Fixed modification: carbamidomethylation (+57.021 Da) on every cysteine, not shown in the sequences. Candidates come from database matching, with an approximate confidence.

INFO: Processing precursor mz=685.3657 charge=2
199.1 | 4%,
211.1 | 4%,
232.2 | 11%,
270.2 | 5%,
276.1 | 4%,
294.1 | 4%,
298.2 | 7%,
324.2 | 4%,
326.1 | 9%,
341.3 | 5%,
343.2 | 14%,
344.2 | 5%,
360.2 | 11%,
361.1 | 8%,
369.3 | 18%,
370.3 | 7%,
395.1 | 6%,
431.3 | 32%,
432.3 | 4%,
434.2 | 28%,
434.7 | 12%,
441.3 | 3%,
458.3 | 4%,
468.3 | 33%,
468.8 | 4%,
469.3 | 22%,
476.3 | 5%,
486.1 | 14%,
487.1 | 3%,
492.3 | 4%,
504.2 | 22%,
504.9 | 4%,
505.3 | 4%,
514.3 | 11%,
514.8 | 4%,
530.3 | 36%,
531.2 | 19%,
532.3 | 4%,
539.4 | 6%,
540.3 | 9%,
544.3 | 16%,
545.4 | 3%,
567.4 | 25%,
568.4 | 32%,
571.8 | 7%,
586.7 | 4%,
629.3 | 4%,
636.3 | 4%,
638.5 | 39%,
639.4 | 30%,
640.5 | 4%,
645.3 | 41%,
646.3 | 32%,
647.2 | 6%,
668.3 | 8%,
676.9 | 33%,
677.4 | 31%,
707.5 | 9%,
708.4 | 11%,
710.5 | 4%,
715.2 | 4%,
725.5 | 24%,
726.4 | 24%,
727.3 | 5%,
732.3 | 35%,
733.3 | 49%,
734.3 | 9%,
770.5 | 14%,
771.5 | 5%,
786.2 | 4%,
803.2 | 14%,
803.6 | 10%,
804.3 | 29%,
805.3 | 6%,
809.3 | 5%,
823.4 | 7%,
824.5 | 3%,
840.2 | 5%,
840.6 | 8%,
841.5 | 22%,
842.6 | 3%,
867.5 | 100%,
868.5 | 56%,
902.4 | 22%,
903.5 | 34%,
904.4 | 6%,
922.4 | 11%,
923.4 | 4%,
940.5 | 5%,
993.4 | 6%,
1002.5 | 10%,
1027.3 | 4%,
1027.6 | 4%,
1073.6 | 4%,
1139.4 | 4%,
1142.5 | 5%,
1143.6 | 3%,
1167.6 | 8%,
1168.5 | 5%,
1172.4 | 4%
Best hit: VVVAVVASDPDNGK (confidence 99%)
PTMs: none; Explained intensity: 25%; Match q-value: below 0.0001; Source protein: Elongation factor 1-beta (AB1Y20_000683, A0AB34K8Q3); Taxon: Prymnesium parvum; Order not fixed by the main ion series: P10-K14
Annotated peaks:
| m/z | ion |
|---|---|
| 530.3 | y5 |
| 645.3 | y6 |
| 732.3 | y7 |
| 803.2 | y8 |
| 902.4 | y9 |
| 199.1 | b2 |
| 298.2 | b3 |
| 369.3 | b4 |
| 468.3 | b5 |
| 567.4 | b6 |
| 638.5 | b7 |
| 725.5 | b8 |
| 840.6 | b9 |
| 707.5 | b8-18 |
| 270.2 | a3 |
| 341.3 | a4 |
| 539.4 | a6 |

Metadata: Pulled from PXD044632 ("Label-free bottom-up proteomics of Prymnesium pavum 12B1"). Source species: Prymnesium parvum. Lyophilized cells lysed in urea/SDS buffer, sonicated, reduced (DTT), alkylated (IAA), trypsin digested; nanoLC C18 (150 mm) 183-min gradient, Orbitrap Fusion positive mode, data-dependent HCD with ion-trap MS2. Experimental condition: strain: 12B1; material: lyophilized cell pellet; extract: tryptic peptides (urea/SDS lysate). Peptides were generated by digestion with trypsin. Acquired on Orbitrap Fusion with CID. Expect fragment mass errors of up to 0.5 m/z.